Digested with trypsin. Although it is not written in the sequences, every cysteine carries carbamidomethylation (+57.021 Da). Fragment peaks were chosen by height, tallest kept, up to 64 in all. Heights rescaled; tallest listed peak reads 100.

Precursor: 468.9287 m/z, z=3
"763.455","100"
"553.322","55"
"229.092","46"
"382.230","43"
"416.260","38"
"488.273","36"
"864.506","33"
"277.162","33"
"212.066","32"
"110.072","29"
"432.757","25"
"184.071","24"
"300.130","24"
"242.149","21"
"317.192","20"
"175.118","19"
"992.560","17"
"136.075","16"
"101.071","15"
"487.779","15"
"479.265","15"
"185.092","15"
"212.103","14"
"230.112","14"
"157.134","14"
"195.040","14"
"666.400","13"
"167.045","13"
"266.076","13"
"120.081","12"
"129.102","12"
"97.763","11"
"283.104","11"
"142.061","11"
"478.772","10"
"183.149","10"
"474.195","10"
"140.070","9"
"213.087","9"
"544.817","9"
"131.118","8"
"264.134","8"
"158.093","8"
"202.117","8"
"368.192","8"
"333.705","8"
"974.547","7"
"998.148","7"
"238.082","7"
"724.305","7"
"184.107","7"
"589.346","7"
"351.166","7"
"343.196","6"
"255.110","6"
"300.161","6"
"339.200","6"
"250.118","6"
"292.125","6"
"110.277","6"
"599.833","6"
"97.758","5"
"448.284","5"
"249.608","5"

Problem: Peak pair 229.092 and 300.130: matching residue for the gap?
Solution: The observed gap, 71.038, agrees with the residue mass of alanine (A), 71.037.

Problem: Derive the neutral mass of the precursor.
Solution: It comes to 1403.764 Da, via (m/z − 1.00728) × 3.

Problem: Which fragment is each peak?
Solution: 175.118: y1 +R; 317.192: y3 +AA; 416.260: y4 +V; 553.322: y5 +H; 277.162: y5^2; 666.400: y6 +L; 333.705: y6^2; 763.455: y7 +P; 382.230: y7^2; 864.506: y8 +T; 432.757: y8^2; 992.560: y9 +Q; 229.092: b2 +NN; 300.130: b3 +A; 158.093: y1-NH3; 300.161: y3-NH3; 974.547: y9-H2O; 487.779: y9-H2O^2; 488.273: y9-NH3^2; 544.817: y10-NH3^2; 212.066: b2-NH3; 283.104: b3-NH3; 202.117: internal-QT-CO; 212.103: internal-QT-H2O; 230.112: internal-QT; 242.149: internal-LQ; 343.196: internal-LQT; 589.346: internal-PLHVAA; 101.071: imm Q; 110.072: imm H

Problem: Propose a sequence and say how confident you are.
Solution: NNALQTPLHVAAR (0.99)

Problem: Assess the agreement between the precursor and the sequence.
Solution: Since the calculated m/z is 468.9284, the error works out to +0.7 ppm.

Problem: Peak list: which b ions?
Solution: b2 and b3.

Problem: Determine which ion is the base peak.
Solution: The signal at m/z 763.455 corresponds to y7, namely the last 7 residues (PLHVAAR), charge 1+.